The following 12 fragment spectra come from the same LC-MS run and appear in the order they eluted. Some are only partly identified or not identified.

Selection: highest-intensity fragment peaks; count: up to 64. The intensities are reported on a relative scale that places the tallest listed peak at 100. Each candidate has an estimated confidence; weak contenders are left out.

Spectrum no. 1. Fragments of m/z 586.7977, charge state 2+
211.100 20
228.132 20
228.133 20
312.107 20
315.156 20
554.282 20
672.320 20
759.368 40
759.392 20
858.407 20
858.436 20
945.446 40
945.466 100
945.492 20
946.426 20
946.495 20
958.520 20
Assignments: y6 at 672.32, y7 at 759.37, y8 at 858.44, y9 at 945.47, b2 at 228.13
Candidate: VQSVSPEEAAR (good)
Monoisotopic mass: 1171.5833 Da
Precursor error: -2.1 ppm

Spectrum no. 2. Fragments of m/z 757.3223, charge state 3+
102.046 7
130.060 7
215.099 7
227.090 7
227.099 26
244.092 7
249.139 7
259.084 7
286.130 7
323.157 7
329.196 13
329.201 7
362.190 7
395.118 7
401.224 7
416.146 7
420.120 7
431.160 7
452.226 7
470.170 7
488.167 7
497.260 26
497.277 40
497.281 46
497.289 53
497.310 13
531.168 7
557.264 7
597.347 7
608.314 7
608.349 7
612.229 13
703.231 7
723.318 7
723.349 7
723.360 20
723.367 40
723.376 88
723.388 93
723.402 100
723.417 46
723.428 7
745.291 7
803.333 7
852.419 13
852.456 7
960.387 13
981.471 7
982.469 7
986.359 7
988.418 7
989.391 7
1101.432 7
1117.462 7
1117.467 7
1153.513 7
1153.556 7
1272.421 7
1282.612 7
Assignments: y3 at 329.20, y5 at 497.28, y7 at 723.38, y7^2 at 362.19, y8 at 852.42, y9 at 981.47, y11 at 1153.51, b2 at 215.10, y6-18 at 608.31, b7-18 at 612.23, DAG internal at 244.09, y9 iso1 at 982.47
Candidate: VDAGDGDDGWEGDEEPEPAGPR (good)
Monoisotopic mass: 2268.9043 Da
Precursor error: +17.9 ppm

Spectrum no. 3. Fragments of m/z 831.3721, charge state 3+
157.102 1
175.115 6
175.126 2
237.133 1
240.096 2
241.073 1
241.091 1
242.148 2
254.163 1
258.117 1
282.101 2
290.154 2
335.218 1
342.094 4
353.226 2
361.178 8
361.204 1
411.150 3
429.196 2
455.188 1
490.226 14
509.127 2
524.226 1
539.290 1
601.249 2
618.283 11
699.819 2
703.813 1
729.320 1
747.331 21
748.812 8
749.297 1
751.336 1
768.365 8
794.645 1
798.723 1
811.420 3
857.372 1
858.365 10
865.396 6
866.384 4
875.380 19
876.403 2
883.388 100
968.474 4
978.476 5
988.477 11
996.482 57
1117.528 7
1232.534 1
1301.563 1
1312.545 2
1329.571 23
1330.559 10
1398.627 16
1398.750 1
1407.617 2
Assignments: y3 at 361.18, y4 at 490.23, y5 at 618.28, y6 at 747.33, y7 at 875.38, y8 at 988.48, y9 at 1117.53, y10 at 1232.53, y12^2 at 748.81, b2 at 254.16, b3 at 353.23, b5 at 539.29, b8 at 768.37, b9 at 883.39, b10 at 996.48, y5-17 at 601.25, y6-18 at 729.32, y7-18 at 857.37, y7-17 at 858.37, y7-18^2 at 429.20, y11-98 at 1301.56, y12-98 at 1398.63, y12-98^2 at 699.82, b2-17 at 237.13, b3-18 at 335.22, b8-17 at 751.34, b9-18 at 865.40, b10-18 at 978.48, b14-98^2 at 703.81, LQ internal at 242.15, PS[Phospho]DE internal at 509.13
Candidate: RPVGEGGDDLPS[Phospho]DELQEQEADR (firm)
Monoisotopic mass: 2491.0500 Da
Precursor error: +17.8 ppm

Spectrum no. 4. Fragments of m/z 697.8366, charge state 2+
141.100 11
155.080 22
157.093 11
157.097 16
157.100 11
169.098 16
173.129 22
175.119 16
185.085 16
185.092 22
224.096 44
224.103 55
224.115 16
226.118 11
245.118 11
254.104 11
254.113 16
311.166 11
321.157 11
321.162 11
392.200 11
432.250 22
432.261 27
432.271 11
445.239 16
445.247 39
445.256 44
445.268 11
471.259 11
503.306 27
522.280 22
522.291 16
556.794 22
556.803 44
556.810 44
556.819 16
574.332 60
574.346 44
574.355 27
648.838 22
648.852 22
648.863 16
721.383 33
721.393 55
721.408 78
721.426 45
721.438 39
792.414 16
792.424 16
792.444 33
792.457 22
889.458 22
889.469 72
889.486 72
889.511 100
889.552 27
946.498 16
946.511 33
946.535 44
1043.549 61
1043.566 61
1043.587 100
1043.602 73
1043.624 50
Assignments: y1 at 175.12, y4 at 432.26, y6 at 574.33, y7 at 721.39, y8 at 792.44, y9 at 889.49, y9^2 at 445.25, y10 at 946.51, y11 at 1043.57, y11^2 at 522.28, b2 at 185.09, y12-98^2 at 556.79, b3-98 at 254.11, a2 at 157.10, precursor-98^2 at 648.84, GPA internal at 226.12
Candidate: SPS[Phospho]PGPAFAAGISR (firm)
Monoisotopic mass: 1393.6391 Da
Precursor error: +14.0 ppm

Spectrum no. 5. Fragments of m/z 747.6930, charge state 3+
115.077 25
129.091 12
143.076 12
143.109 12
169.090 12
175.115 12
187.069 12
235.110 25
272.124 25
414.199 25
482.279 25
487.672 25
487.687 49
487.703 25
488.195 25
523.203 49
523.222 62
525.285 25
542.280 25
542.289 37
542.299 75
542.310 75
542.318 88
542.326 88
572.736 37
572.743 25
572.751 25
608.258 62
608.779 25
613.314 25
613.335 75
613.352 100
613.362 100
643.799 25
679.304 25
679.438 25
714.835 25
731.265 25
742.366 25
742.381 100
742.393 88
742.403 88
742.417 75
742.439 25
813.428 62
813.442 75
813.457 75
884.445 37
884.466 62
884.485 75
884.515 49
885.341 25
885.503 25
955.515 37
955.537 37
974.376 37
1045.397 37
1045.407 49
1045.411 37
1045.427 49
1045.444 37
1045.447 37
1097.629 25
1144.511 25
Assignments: y6 at 542.30, y7 at 613.34, y8 at 742.38, y9 at 813.43, y10 at 884.47, y11 at 955.52, b9 at 974.38, b9^2 at 487.69, b10 at 1045.40, b10^2 at 523.20, b11^2 at 572.74, b12^2 at 608.26, b14^2 at 679.30, y6-17 at 525.29, AAE internal at 272.12
Candidate: HPES[Phospho]EATAAAVAAAAAEAPAAGAR (fair); else HPESEAT[Phospho]AAAVAAAAAEAPAAGAR (speculative)

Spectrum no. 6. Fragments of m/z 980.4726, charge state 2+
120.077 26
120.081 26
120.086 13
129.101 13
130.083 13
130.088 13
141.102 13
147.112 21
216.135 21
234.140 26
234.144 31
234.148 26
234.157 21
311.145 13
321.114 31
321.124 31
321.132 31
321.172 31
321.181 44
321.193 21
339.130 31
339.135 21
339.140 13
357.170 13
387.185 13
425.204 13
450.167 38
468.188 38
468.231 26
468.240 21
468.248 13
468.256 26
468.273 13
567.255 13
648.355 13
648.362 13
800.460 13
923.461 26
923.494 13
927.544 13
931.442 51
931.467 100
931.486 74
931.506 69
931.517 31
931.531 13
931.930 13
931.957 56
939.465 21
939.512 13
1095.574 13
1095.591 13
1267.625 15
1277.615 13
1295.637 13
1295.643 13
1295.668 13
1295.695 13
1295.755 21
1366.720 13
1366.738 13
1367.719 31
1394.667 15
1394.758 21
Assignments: y1 at 147.11, y2 at 234.14, y3 at 321.18, y4 at 468.25, y9 at 939.47, y10 at 1095.57, y12 at 1295.70, y12^2 at 648.36, y13 at 1394.76, y1-18 at 129.10, y1-17 at 130.09, y2-18 at 216.14, b4-98 at 339.13, b9-98 at 923.46, b13-98 at 1295.64, b14-98 at 1394.67, precursor-98^2 at 931.47, imm(F) at 120.08
Candidate: [Gln->pyro-Glu]-QASS[Phospho]EVSLRPTSSVFSSK (good); else [Gln->pyro-Glu]-QAS[Phospho]SEVSLRPTSSVFSSK (speculative)
Monoisotopic mass: 1958.8987 Da
Precursor error: +16.3 ppm

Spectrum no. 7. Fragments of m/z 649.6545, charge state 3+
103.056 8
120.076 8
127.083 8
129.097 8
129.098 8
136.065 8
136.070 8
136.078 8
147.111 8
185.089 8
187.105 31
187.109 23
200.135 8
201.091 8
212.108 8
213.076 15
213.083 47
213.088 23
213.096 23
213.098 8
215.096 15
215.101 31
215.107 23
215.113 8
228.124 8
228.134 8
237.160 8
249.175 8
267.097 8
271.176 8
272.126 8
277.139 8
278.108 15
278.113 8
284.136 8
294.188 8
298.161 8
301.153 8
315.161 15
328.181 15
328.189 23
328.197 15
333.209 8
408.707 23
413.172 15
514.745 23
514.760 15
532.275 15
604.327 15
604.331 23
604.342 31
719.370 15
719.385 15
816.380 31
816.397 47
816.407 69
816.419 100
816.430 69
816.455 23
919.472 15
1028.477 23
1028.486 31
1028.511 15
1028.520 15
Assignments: y1 at 147.11, y3 at 333.21, y6 at 604.33, y7 at 719.37, y8 at 816.41, y8^2 at 408.71, y10 at 1028.49, y10^2 at 514.75, b2 at 215.10, b3 at 328.19, a2 at 187.11, imm(Y) at 136.08
Candidate: DVLYNLSNPDPDAEASVK (good)
Monoisotopic mass: 1945.9269 Da
Precursor error: +7.6 ppm

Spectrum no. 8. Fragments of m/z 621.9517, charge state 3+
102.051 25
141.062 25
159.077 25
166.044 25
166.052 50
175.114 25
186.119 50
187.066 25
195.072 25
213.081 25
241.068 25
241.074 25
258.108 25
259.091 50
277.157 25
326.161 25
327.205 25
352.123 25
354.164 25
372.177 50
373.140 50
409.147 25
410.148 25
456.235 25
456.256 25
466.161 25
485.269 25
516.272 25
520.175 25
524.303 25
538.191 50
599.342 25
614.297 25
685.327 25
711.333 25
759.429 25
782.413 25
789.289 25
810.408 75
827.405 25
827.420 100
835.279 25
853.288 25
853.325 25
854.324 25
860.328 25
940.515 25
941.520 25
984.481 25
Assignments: y1 at 166.05, y3 at 352.12, y4 at 409.15, y5 at 538.19, y8 at 853.29, b3 at 327.21, b4 at 456.26, b7 at 827.42, b8 at 940.52, y5-18 at 520.18, y8-18 at 835.28, y9-64 at 860.33, b7-17 at 810.41, AGE internal at 258.11, ELE internal at 372.18, EEGG internal at 373.14, b8 iso1 at 941.52
Candidate: NVLELEELAGEEEGGEM[Oxidation] (good)
Monoisotopic mass: 1862.8092 Da
Precursor error: +12.9 ppm

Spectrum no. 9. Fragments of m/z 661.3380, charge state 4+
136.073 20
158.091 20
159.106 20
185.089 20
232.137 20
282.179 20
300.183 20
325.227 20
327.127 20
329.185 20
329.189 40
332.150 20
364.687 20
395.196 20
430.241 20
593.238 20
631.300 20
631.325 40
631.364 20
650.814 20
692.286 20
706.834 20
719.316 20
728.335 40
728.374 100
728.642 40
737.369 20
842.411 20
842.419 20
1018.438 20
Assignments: y2 at 232.14, y3 at 329.19, y4 at 430.24, y6 at 631.33, y7 at 728.37, y7^2 at 364.69, y8 at 842.41, b6 at 692.29, y1-17 at 158.09, b13-18^2 at 706.83, b16-18^2 at 842.42, DPN internal at 327.13
Candidate: VSDKM[Oxidation]DPNDIVSLIASVNPSNTPGR (good)
Monoisotopic mass: 2641.3017 Da
Precursor error: +8.0 ppm

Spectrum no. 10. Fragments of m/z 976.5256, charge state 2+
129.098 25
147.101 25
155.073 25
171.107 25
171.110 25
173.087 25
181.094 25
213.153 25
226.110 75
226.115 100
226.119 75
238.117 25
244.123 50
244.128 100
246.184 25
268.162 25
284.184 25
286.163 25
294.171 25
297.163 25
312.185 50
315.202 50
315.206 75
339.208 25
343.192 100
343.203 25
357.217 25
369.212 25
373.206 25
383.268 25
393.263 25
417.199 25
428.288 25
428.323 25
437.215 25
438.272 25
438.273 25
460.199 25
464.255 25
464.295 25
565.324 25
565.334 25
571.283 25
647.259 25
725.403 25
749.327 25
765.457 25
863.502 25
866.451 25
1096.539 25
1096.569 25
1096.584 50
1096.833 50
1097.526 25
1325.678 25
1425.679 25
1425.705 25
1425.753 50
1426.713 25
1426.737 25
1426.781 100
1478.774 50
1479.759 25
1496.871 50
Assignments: y2 at 246.18, y4 at 464.30, y5 at 565.33, y7 at 765.46, y10 at 1096.54, y13 at 1425.71, b3 at 244.13, b4 at 343.19, b3-18 at 226.12, b5-18 at 438.27, a4 at 315.20, SLTA internal at 373.21, TDSL internal at 417.20, y13 iso1 at 1426.71
Candidate: ATAVLATDIDTDSLTAFVK (good)
Monoisotopic mass: 1951.0150 Da
Precursor error: +11.1 ppm

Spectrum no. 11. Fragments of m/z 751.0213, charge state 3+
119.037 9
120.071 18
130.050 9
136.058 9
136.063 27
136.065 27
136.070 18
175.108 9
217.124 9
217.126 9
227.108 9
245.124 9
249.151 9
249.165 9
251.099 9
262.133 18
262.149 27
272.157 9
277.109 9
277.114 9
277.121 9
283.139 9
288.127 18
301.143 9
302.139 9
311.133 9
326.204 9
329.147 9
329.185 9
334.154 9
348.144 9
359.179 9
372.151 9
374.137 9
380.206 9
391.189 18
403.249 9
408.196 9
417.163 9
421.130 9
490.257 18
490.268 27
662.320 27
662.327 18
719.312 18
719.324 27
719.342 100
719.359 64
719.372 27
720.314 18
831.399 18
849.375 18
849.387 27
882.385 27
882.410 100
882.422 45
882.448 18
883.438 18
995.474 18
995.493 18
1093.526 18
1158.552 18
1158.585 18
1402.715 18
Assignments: y2 at 262.15, y3 at 391.19, y4 at 490.26, y7 at 719.32, y8 at 882.39, y9 at 995.47, y10 at 1158.55, y2-17 at 245.12
Candidate: ADFEATDVPFYLYGGDVESR (good)
Monoisotopic mass: 2250.0117 Da
Precursor error: +13.5 ppm

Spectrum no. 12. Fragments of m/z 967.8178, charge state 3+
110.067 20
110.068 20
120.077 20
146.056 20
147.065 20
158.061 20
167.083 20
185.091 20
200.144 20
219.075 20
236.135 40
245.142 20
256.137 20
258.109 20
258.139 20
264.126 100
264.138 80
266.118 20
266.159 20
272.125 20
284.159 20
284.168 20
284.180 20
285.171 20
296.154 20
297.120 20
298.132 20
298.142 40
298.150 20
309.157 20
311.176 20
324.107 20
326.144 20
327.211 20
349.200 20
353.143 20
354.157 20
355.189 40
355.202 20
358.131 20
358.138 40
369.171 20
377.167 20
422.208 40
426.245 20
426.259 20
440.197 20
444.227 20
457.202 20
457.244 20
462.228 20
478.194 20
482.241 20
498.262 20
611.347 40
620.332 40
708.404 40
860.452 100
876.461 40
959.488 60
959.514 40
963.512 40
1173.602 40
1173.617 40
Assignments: y2 at 284.17, y3 at 355.20, y4 at 426.25, y9 at 959.49, y11 at 1173.60, y2-18 at 266.16, b5-98 at 422.21, b10-98 at 963.51, imm(H) at 110.07, imm(F) at 120.08
Candidate: S[Phospho]ASPPPTPFVAPSAVNQDVVSAFEAAHK (speculative); else SAS[Phospho]PPPTPFVAPSAVNQDVVSAFEAAHK (speculative); else SASPPPT[Phospho]PFVAPSAVNQDVVSAFEAAHK (speculative); else SASPPPTPFVAPS[Phospho]AVNQDVVSAFEAAHK (speculative)

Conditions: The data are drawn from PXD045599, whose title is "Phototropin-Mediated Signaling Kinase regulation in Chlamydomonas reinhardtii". The sample under study is from Chlamydomonas reinhardtii. Phosphoproteomics of Chlamydomonas reinhardtii wild type and phototropin mutant cells to find kinases in the phototropin signaling pathway. Cells were dark acclimated and then exposed to blue light. Protein digestion was performed with trypsin. Acquisition instrument: TripleTOF 5600.